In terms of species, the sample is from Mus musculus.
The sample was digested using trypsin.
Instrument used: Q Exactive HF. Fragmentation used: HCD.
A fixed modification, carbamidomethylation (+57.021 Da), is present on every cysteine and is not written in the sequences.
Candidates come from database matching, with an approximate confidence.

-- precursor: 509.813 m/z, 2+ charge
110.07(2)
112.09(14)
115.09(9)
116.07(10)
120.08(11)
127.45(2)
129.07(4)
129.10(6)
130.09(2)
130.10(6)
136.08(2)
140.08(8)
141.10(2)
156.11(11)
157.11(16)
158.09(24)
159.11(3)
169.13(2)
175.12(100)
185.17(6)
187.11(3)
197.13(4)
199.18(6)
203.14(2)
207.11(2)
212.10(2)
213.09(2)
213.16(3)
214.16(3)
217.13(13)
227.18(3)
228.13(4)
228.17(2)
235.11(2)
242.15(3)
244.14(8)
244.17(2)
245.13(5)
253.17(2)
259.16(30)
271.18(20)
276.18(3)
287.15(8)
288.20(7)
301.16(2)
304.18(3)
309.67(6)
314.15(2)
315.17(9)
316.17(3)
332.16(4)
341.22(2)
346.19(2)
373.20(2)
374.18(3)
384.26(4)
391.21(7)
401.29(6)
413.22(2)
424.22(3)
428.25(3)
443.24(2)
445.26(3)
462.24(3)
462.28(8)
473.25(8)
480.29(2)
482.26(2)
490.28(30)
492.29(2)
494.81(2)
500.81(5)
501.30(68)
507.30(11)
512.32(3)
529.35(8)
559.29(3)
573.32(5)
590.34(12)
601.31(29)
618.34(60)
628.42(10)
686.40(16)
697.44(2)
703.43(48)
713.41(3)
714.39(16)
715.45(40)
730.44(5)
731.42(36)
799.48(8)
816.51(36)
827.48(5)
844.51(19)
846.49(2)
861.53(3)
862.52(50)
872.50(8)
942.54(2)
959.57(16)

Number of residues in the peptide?
A total of 8 residues.

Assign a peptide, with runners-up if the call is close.
RFSVQILR
Estimated confidence: 99%

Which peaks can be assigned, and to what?
112.09 = Imm-R-NH3; 120.08 = Imm-F; 157.11 = y1-H2O; 158.09 = y1-NH3; 159.11 = internal SV-CO; 175.12 = y1; 187.11 = internal SV; 199.18 = internal IL-CO; 207.11 = internal FS-CO; 214.16 = internal QI-CO; 227.18 = internal IL; 228.13 = internal VQ; 235.11 = internal FS; 242.15 = internal QI; 271.18 = y2-NH3; 276.18 = a2; 287.15 = b2-NH3; 288.20 = y2; 301.16 = b5-NH3^2; 304.18 = b2; 309.67 = b5^2; 315.17 = internal SVQ; 341.22 = internal VQI; 373.20 = b3-H2O; 374.18 = b3-NH3; 384.26 = y3-NH3; 391.21 = b3; 401.29 = y3; 428.25 = internal SVQI; 462.24 = internal FSVQ; 462.28 = a4; 473.25 = b4-NH3; 490.28 = b4; 500.81 = parent-H2O^2; 501.30 = parent-NH3^2; 512.32 = y4-NH3; 529.35 = y4; 590.34 = a5; 601.31 = b5-NH3; 618.34 = b5; 628.42 = y5; 697.44 = y6-H2O; 703.43 = a6; 713.41 = b6-H2O; 714.39 = b6-NH3; 715.45 = y6; 731.42 = b6; 816.51 = a7; 827.48 = b7-NH3; 844.51 = b7; 862.52 = y7